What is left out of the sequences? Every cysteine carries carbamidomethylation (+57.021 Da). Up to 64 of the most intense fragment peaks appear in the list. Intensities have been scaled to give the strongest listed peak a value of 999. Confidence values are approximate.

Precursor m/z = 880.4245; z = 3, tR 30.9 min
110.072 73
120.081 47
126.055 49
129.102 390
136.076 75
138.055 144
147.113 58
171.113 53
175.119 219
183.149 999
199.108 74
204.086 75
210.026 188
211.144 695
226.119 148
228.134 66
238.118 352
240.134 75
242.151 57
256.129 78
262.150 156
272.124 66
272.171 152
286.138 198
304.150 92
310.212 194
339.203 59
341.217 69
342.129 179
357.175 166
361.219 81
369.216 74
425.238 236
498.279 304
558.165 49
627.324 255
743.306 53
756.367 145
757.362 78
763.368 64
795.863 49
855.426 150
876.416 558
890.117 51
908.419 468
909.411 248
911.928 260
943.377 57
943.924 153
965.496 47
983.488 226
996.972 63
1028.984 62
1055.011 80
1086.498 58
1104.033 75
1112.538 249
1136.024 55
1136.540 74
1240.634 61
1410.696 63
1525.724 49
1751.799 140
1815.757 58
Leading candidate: GTPIVDGLAPEDM[Oxidation]SKEQVEEHVSR
Posterior probability: 99%
Lower-ranked matches: none found
Mods: oxidation on M13
Calculated mass: 2638.2545 Da
Bonds covered: 16 of 23
Protein: Dynein regulatory complex subunit 4 (GAS8, O95995)
Position in protein: 14-37
Order not fixed by the main ion series: G1-P3, G7-L8, P10-S14
Annotated peaks:
y1+	175.119
y2+	262.150
y3+	361.219
y4+	498.279
y5+	627.324
y6+	756.367
y7+	855.426
y8+	983.488
y9+	1112.538
y10+	1240.634
y15++	908.419
y16++	943.924
y18++	1028.984
y19++	1086.498
y20++	1136.024
b3+	256.129
b4+	369.216
y8-H2O+	965.496
y12-CH4SO+	1410.696
y13-CH4SO+	1525.724
y15-CH4SO++	876.416
y16-CH4SO++	911.928
y20-CH4SO++	1104.033
b3-H2O+	238.118
a3+	228.134
a4+	341.217
GLA internal	242.151
VDG internal	272.124
DGL internal	286.138
PIV internal	310.212
GLAP internal	339.203
PED internal	342.129
EQV internal	357.175
PIVD internal	425.238
imm H	110.072

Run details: Source species: Homo sapiens. Sample details: material: ejaculated spermatozoa. Cleavage enzyme: trypsin. Fragmentation type: HCD.